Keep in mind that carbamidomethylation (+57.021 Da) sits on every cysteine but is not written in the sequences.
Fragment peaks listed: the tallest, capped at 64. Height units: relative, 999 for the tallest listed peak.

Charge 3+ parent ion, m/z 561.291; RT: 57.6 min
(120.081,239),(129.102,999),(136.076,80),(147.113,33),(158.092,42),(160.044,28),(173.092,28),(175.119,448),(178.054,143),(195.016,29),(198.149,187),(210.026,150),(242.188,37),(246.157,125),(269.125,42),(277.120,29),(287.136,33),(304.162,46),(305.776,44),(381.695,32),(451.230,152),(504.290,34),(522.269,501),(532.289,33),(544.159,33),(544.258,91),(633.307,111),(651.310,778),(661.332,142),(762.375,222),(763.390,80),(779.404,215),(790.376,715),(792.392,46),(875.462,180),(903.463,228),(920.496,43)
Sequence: VFREEELKEAFER
Reliability: confident, 99%
Calculated monoisotopic mass: 1680.8471 Da
Explained intensity: 64%
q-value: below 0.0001
Peak annotations:
| m/z | ion |
|---|---|
| 120.08 | Imm-F |
| 158.09 | y1-NH3 |
| 175.12 | y1 |
| 242.19 | int LK |
| 277.12 | int FE |
| 287.14 | y2-NH3 |
| 304.16 | y2 |
| 381.70 | y6-NH3++ |
| 451.23 | y3 |
| 522.27 | y4 |
| 532.29 | b4 |
| 651.31 | y5 |
| 661.33 | b5 |
| 762.38 | y6-NH3 |
| 779.40 | y6 |
| 790.38 | b6 |
| 875.46 | y7-NH3 |
| 903.46 | b7 |

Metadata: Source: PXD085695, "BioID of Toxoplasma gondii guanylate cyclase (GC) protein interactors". This sample is of Toxoplasma gondii RH origin. Sample details: strain: RH; material: tachyzoites (purified from human foreskin fibroblasts); treatment: biotin 160 µM; time: 18 h; medium: D10 medium on human foreskin fibroblasts; extract: streptavidin pull-down of biotinylated proteins, on-bead trypsin digest. Digestion enzyme: trypsin. Instrument | Q Exactive.